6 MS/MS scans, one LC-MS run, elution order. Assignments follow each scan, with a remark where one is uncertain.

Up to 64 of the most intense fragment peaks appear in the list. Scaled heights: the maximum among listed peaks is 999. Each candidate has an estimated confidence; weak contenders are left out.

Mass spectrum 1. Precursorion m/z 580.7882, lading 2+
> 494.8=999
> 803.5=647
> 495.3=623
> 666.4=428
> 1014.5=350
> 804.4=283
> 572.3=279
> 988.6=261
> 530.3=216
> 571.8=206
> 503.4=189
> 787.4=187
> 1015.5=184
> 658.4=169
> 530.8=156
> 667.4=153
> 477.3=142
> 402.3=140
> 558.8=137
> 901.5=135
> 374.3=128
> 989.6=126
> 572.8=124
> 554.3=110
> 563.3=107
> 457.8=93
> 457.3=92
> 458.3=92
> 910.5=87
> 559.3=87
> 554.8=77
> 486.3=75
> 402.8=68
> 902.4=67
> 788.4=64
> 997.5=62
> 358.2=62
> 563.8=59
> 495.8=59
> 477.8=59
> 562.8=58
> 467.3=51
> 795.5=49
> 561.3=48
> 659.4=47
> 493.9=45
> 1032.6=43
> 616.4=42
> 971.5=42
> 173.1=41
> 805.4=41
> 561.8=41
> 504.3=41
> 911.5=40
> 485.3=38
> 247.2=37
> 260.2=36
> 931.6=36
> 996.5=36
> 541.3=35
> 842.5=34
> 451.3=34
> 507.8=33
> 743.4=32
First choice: TAGQHYENLK [99%]
Protein match: Pyridoxamine 5'-phosphate oxidase-related, FMN-binding (Blon_1007, B7GQM3) | Order taken from the database: none
What each peak is:
494.8 → y8++
803.5 → y6+
495.3 → b5+
666.4 → y5+
1014.5 → b9+
804.4 → y6+ isotope
988.6 → y8+
530.3 → y9++
571.8 → precursor-H2O++
503.4 → y4+
787.4 → b7+
1015.5 → b9+ isotope
658.4 → b6+
667.4 → y5+ isotope
477.3 → b5-H2O+
402.3 → y6++
901.5 → b8+
374.3 → y3+
989.6 → y8+ isotope
457.3 → y7-H2O++
902.4 → b8+ isotope
788.4 → b7+ isotope
997.5 → b9-NH3+
358.2 → b4+
467.3 → a5+
659.4 → b6+ isotope
971.5 → y8-NH3+
173.1 → b2+
504.3 → y4+ isotope
485.3 → y4-H2O+
260.2 → y2+
931.6 → y7+
996.5 → b9-H2O+

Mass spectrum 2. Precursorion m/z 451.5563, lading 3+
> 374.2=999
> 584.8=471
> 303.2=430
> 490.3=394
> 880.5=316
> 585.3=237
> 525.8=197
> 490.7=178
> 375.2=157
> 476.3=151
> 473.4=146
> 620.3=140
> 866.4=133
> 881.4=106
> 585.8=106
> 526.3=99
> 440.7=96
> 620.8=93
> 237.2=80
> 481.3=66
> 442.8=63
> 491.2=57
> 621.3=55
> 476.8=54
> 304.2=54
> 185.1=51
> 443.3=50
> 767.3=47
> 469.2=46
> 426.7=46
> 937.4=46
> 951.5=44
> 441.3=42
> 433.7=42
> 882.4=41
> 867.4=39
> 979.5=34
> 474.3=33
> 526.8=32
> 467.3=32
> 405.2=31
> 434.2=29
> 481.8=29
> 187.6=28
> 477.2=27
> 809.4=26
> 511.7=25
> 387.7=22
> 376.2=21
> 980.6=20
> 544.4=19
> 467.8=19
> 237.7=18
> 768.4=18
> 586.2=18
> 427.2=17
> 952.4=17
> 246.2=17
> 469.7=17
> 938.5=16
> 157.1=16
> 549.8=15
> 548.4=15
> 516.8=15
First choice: IAAAHDDDAVAGAR [99%]
Protein match: Proline iminopeptidase (Blon_1691, B7GST7) | Order taken from the database: A3-D6, G12-R14
What each peak is:
374.2 → y4+
584.8 → y12++
303.2 → y3+
490.3 → b10++
880.5 → b9+
525.8 → b11++
375.2 → y4+ isotope
473.4 → y5+
620.3 → y13++
881.4 → b9+ isotope
440.7 → b9++
237.2 → y5++
185.1 → b2+
979.5 → b10+
474.3 → y5+ isotope
405.2 → b8++
187.6 → y4++
809.4 → b8+
387.7 → y8++
980.6 → b10+ isotope

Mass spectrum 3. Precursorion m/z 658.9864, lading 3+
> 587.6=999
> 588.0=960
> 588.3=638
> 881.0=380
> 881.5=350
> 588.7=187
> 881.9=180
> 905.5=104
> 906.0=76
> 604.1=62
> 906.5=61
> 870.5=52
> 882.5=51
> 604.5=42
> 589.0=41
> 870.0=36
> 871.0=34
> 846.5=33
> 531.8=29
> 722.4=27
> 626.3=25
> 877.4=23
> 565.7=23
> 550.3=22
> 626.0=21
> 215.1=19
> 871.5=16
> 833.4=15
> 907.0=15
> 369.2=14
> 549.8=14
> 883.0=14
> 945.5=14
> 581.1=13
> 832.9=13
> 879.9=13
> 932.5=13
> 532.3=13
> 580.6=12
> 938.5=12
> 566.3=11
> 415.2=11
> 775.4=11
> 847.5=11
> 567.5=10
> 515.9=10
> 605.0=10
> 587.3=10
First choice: ATEATEAGADIVGDDDLIAK [60%]
What each peak is:
587.6 → y11++
906.0 → b19-H2O++
870.5 → b18-H2O++
846.5 → y8+
847.5 → y8+ isotope

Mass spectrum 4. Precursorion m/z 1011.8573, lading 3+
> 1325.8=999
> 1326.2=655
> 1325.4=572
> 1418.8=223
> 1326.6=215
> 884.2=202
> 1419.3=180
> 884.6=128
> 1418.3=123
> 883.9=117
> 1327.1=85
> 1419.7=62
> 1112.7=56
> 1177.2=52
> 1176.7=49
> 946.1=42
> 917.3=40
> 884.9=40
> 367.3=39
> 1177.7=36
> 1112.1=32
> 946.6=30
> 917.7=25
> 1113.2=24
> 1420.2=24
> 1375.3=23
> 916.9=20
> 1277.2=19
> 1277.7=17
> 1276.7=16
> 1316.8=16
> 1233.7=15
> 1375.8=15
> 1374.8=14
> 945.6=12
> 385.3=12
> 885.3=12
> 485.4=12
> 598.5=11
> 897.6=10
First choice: VVSVPSLEWFEEQDAEYKEAVLPAAVK [90%]
Protein match: Transketolase (Blon_1096, B7GQV6) | Order taken from the database: S3-V4, P5-L7, W9-K27
What each peak is:
1325.4 → y23++
884.2 → y23+++
1418.3 → y25++
1176.7 → y20++
367.3 → b4-H2O+
1112.1 → y19++

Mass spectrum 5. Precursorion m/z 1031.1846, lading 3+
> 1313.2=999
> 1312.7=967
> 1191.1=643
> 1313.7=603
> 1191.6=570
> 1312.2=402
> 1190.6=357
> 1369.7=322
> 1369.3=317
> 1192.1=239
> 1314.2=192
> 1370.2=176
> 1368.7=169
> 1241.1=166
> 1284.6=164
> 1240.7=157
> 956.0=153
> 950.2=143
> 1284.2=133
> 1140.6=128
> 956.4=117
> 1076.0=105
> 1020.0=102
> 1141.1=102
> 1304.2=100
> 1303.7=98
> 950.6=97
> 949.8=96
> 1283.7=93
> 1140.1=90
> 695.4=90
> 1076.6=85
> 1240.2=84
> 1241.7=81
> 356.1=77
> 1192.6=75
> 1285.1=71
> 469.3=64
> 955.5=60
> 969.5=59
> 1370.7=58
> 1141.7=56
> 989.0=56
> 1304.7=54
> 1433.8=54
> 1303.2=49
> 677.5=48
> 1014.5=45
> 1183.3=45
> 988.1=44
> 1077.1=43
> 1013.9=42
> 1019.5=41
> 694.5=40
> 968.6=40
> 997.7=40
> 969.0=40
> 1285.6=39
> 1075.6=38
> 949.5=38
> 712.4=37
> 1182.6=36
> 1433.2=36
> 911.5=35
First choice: LNQIGSVTETLDAIELATANGYTSMVSHR [90%]
Protein match: Enolase (eno, B7GTK2) | Order taken from the database: L1-Q3, T10-L11, D12-R29
What each peak is:
1312.2 → y25++
1190.6 → y22++
1368.7 → y26++
1283.7 → y24++
1140.1 → y21++
695.4 → b7-NH3+
1240.2 → y23++
356.1 → b3+
469.3 → b4+
1303.2 → y25-H2O++
694.5 → b7-H2O+
968.6 → y18++
1075.6 → y20++
712.4 → b7+

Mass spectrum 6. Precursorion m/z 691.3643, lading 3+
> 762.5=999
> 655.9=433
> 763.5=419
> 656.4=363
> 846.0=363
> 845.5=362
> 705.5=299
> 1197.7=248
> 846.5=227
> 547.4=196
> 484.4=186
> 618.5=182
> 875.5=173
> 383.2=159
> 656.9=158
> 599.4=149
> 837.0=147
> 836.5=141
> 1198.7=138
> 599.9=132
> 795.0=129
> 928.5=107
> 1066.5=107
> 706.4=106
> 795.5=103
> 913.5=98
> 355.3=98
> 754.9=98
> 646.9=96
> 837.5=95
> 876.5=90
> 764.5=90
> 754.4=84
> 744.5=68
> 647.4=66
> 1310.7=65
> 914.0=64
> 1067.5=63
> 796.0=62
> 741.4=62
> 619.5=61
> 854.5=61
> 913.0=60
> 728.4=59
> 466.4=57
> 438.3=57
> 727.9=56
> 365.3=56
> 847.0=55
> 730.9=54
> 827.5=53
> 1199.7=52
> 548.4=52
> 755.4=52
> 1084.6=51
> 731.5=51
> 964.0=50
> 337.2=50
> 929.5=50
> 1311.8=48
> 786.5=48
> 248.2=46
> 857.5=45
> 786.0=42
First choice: (pyro)-QASITQELTEIIGSADALTK [99%]
Protein match: ATP synthase gamma chain (atpG, B7GTZ2) | Order taken from the database: Q1-I4, T9-E10, D16-L18, T19-K20
What each peak is:
762.5 → y8+
655.9 → b12++
845.5 → y16++
705.5 → y7+
1197.7 → b11+
547.4 → y5+
484.4 → b5+
618.5 → y6+
875.5 → y9+
383.2 → b4+
599.4 → b11++
836.5 → b8-H2O+
1198.7 → b11+ isotope
795.0 → y15++
1066.5 → b10-H2O+
706.4 → y7+ isotope
355.3 → a4+
646.9 → b12-H2O++
876.5 → y9+ isotope
754.4 → b15-H2O++
744.5 → y8-H2O+
1310.7 → b12+
1067.5 → b10-H2O+ isotope
741.4 → b7+
619.5 → y6+ isotope
854.5 → b8+
913.0 → b18++
466.4 → b5-H2O+
438.3 → y9++
727.9 → b14++
365.3 → b4-H2O+
730.9 → y14++
548.4 → y5+ isotope
1084.6 → b10+
1311.8 → b12+ isotope
248.2 → y2+
857.5 → y9-H2O+
786.0 → y15-H2O++

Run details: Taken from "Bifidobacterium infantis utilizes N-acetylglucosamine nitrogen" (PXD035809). The study's record names Bifidobacterium longum subsp. infantis and Bifidobacterium longum subsp. infantis ATCC 15697 = JCM 1222 = DSM 20088. The study tests whether Bifidobacterium longum subsp. infantis can use the nitrogen in N-acetylglucosamine (NAG), an amino sugar residue of human milk oligosaccharides, as a nitrogen source. The type strain was grown in modified MRS with complex nitrogen, L-cysteine only, or L-cysteine plus NAG, in triplicate. Some cultures carried 15N-labeled NAG or 15N-labeled L-cysteine so that incorporation into the proteome could be tracked and compared. Sample details: strain: ATCC 15697 (UMA 272); material: cells; medium: modified MRS with L-cysteine 0.03% only; time: mid-exponential phase. Enzyme used for proteolysis: trypsin. MS used: Orbitrap Fusion. Fragment masses are of low resolution, good to about 0.5 m/z.